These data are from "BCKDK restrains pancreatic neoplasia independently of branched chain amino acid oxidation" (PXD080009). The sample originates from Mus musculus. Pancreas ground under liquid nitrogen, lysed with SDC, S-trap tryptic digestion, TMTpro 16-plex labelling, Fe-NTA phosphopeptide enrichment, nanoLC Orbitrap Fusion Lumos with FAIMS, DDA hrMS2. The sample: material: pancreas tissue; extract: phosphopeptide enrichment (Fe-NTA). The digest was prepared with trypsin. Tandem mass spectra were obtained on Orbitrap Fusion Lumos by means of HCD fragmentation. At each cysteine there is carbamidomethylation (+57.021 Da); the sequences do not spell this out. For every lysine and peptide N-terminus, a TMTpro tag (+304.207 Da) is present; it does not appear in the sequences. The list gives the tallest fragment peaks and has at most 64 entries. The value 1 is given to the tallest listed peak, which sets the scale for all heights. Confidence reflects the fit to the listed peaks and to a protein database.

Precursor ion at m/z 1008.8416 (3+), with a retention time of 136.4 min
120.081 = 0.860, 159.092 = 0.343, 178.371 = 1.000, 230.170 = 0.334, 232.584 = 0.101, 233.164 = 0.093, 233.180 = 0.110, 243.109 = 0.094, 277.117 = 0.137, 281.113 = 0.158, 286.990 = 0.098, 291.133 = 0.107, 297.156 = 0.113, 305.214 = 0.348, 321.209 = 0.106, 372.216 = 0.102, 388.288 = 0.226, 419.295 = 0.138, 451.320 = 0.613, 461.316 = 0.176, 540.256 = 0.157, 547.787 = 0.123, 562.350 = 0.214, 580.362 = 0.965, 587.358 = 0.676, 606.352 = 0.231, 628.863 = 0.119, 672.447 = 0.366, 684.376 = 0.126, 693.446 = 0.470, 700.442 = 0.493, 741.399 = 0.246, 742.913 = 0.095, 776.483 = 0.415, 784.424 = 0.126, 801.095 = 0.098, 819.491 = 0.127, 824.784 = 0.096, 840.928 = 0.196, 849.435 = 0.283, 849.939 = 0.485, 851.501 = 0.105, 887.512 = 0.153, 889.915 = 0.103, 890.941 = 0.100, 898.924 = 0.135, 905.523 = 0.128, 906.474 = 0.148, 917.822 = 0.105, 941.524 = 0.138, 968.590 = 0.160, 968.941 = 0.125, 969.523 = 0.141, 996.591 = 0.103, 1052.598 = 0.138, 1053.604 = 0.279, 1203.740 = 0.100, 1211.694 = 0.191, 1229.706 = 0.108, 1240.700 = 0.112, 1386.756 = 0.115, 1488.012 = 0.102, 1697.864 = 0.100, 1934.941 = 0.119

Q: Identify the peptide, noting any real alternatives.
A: RGS[Phospho]LPAGAGWQNTDLFEM[Oxidation]IEK, almost certain

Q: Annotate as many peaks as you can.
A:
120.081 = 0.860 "Imm-F", 159.092 = 0.343 "Imm-W", 178.371 = 1.000 "n/a", 230.170 = 0.334 "n/a", 232.584 = 0.101 "n/a", 233.164 = 0.093 "n/a", 233.180 = 0.110 "n/a", 243.109 = 0.094 "internal-QN", 277.117 = 0.137 "internal-FE", 281.113 = 0.158 "n/a", 286.990 = 0.098 "n/a", 291.133 = 0.107 "n/a", 297.156 = 0.113 "internal-PAGA", 305.214 = 0.348 "intact tag", 321.209 = 0.106 "n/a", 372.216 = 0.102 "n/a", 388.288 = 0.226 "n/a", 419.295 = 0.138 "n/a", 451.320 = 0.613 "y1+", 461.316 = 0.176 "b1+", 540.256 = 0.157 "internal-PAGAGW", 547.787 = 0.123 "b8++", 562.350 = 0.214 "y2-H2O+", 580.362 = 0.965 "y2+", 587.358 = 0.676 "b3-H3PO4+", 606.352 = 0.231 "n/a", 628.863 = 0.119 "n/a", 672.447 = 0.366 "n/a", 684.376 = 0.126 "b11-H3PO4++", 693.446 = 0.470 "y3+", 700.442 = 0.493 "b4-H3PO4+", 741.399 = 0.246 "b12-H3PO4++", 742.913 = 0.095 "n/a", 776.483 = 0.415 "y4-CH4SO+", 784.424 = 0.126 "n/a", 801.095 = 0.098 "n/a", 819.491 = 0.127 "n/a", 824.784 = 0.096 "n/a", 840.928 = 0.196 "n/a", 849.435 = 0.283 "b14-H3PO4++", 849.939 = 0.485 "b14-H3PO4++ isotope", 851.501 = 0.105 "n/a", 887.512 = 0.153 "n/a", 889.915 = 0.103 "b14-NH3++", 890.941 = 0.100 "n/a", 898.924 = 0.135 "n/a", 905.523 = 0.128 "y5-CH4SO+", 906.474 = 0.148 "n/a", 917.822 = 0.105 "n/a", 941.524 = 0.138 "n/a", 968.590 = 0.160 "n/a", 968.941 = 0.125 "n/a", 969.523 = 0.141 "y5+", 996.591 = 0.103 "b8-H3PO4+", 1052.598 = 0.138 "y6-CH4SO+", 1053.604 = 0.279 "b9-H3PO4+", 1203.740 = 0.100 "n/a", 1211.694 = 0.191 "n/a", 1229.706 = 0.108 "n/a", 1240.700 = 0.112 "n/a", 1386.756 = 0.115 "n/a", 1488.012 = 0.102 "n/a", 1697.864 = 0.100 "b14-H3PO4+", 1934.941 = 0.119 "n/a"